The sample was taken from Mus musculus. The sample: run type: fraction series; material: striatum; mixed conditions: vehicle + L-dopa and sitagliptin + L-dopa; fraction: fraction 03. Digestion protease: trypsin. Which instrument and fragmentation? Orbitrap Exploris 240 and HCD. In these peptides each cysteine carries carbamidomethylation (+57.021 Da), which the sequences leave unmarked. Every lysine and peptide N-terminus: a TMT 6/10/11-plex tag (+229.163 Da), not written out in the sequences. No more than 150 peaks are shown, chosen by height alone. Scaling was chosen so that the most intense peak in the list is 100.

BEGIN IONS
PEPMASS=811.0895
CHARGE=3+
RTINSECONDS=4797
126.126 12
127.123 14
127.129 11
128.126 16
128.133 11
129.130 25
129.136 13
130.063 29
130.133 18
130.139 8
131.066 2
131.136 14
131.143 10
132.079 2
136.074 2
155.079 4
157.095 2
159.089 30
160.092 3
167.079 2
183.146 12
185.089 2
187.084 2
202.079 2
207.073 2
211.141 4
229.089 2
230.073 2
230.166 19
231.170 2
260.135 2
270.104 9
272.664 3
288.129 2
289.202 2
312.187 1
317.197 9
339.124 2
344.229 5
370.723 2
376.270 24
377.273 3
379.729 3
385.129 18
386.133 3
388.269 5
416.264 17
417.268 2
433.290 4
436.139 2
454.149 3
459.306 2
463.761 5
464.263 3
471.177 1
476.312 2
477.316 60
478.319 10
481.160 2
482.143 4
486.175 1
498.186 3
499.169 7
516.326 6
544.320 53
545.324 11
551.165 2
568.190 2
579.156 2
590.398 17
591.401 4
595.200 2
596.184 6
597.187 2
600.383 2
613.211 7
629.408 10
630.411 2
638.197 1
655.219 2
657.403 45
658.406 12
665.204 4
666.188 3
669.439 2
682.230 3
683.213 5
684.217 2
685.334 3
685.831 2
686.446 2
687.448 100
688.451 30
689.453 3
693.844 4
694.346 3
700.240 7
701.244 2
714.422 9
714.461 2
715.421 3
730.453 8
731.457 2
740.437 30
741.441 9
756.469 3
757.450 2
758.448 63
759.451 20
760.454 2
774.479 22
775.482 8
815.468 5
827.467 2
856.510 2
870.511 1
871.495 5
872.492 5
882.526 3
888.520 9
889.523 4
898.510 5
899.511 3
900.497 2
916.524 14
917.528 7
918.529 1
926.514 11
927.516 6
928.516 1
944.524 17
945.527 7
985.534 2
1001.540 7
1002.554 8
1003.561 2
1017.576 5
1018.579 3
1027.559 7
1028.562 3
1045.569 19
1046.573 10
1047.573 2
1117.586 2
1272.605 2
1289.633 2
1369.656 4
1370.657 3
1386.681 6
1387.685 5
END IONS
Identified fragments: y1 +K = 376.270; y2 +T = 477.316; y3 +I = 590.398; y4 +P = 687.448; y4^2 = 344.229; y5 +S = 774.479; y6 +N = 888.520; y7 +N = 1002.554; y8 +D = 1117.586; y10 +GD = 1289.633; y11 +P = 1386.681; y11^2 = 693.844; b1 +S = 317.197; b2 +V = 416.264; b3 +Q = 544.320; b4 +L = 657.403; b5 +T = 758.448; b6 +W = 944.524; b7 +T = 1045.569; y2-H2O = 459.306; y4-H2O = 669.439; y5-H2O = 756.469; y5-NH3 = 757.450; y6-H2O = 870.511; y6-NH3 = 871.495; y7-NH3 = 985.534; y10-NH3 = 1272.605; y11-NH3 = 1369.656; y11-NH3^2 = 685.334; b5-H2O = 740.437; b6-H2O = 926.514; b7-H2O = 1027.559; a1 = 289.202; a2 = 388.269; a3 = 516.326; a4 = 629.408; a5 = 730.453; a6 = 916.524; a7 = 1017.576; internal PG = 155.079; internal SP-CO = 157.095; internal SP-H2O = 167.079; internal PI-CO = 183.146; internal SP = 185.089; internal NS = 202.079; internal PI = 211.141; internal NN = 229.089; internal DN = 230.073; internal TW-CO = 260.135; internal PGD = 270.104; internal TW = 288.129; internal PIT = 312.187; internal PGDD = 385.129; internal PGDDN = 499.169; internal PGDDNN = 613.211; imm W = 159.089; cleaved tag = 230.166; reporter ion = 126.126; reporter ion = 127.123; reporter ion = 127.129; reporter ion = 128.126; reporter ion = 128.133; reporter ion = 129.130; reporter ion = 129.136; reporter ion = 130.133; reporter ion = 130.139; reporter ion = 131.136; reporter ion = 131.143; imm W isotope = 160.092; cleaved tag isotope = 231.170; y1 isotope = 377.273; internal PGDD isotope = 386.133; b2 isotope = 417.268; y2 isotope = 478.319; b3 isotope = 545.324; y3 isotope = 591.401; a4 isotope = 630.411; b4 isotope = 658.406; y11-NH3^2 isotope = 685.831; y4 isotope = 688.451; y4 2nd isotope = 689.453; y11^2 isotope = 694.346; a5 isotope = 731.457; b5-H2O isotope = 741.441; b5 isotope = 759.451; b5 2nd isotope = 760.454; y5 isotope = 775.482; y6-NH3 isotope = 872.492; y6 isotope = 889.523; a6 isotope = 917.528; a6 2nd isotope = 918.529; b6-H2O isotope = 927.516; b6-H2O 2nd isotope = 928.516; b6 isotope = 945.527; y7 isotope = 1003.561; a7 isotope = 1018.579; b7-H2O isotope = 1028.562; b7 isotope = 1046.573; b7 2nd isotope = 1047.573; y11-NH3 isotope = 1370.657; y11 isotope = 1387.685
Sequence: SVQLTWTPGDDNNSPITK
Estimated probability: 0.99
Alternative assignments: none close
Modifications: only the fixed ones
Formula: C101[13C]8H173N25[15N]2O35
Precursor mass error: -13.6 ppm
Share of listed intensity explained: 87%
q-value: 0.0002
Protein match: Neuronal cell adhesion molecule (Nrcam, Q810U4)
Order not shown by the fragments: G9-D10